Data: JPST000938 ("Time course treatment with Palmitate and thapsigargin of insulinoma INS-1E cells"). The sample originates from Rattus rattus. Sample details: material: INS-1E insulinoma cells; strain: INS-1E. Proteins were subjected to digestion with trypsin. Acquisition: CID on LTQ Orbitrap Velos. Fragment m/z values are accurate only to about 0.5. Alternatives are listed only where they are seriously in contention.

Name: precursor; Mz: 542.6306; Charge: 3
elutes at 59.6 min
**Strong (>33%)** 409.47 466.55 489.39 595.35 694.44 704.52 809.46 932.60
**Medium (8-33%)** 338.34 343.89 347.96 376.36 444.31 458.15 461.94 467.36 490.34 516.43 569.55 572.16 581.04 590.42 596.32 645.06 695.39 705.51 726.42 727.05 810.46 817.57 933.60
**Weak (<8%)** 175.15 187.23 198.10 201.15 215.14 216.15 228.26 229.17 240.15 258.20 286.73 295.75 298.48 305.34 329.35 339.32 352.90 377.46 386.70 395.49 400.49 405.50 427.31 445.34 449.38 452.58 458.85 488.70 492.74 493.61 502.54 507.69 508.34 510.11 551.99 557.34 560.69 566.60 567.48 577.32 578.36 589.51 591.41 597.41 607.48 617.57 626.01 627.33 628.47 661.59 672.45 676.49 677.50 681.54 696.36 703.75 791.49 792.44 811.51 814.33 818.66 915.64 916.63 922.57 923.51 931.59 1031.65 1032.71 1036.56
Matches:
#1 [iTRAQ8plex]-AITNLDVEQYR | 99%
Modified residues: an iTRAQ 8-plex tag on the N-terminus
Formula: C64[13C]7H116N19[15N]O23
Mass error: -1.7 ppm
Bonds covered: 10 of 10
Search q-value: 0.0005
Source protein: Glycerol-3-phosphate dehydrogenase, mitochondrial (Gpd2, P35571)
Location: 125-135
Residues the ladder does not order: none
Identified fragments:
175.15 → y1
338.34 → y2
347.96 → y5^2
376.36 → b1
377.46 → b1 iso1
409.47 → b5^2
461.94 → y7^2
466.55 → b6^2 or y3
489.39 → b2
490.34 → b2 iso1
516.43 → b7^2
569.55 → y9^2
572.16 → b8-H2O^2
577.32 → y4-H2O
578.36 → y4-NH3
581.04 → b8^2
590.42 → b3
591.41 → b3 iso1
595.35 → y4
596.32 → y4 iso1
645.06 → b9^2
694.44 → y5
695.39 → y5 iso1
704.52 → b4
705.51 → b4 iso1
726.42 → b10^2
809.46 → y6
810.46 → y6 iso1
817.57 → b5
818.66 → b5 iso1
922.57 → y7
923.51 → y7 iso1
932.60 → b6
933.60 → b6 iso1
1031.65 → b7
1032.71 → b7 iso1
1036.56 → y8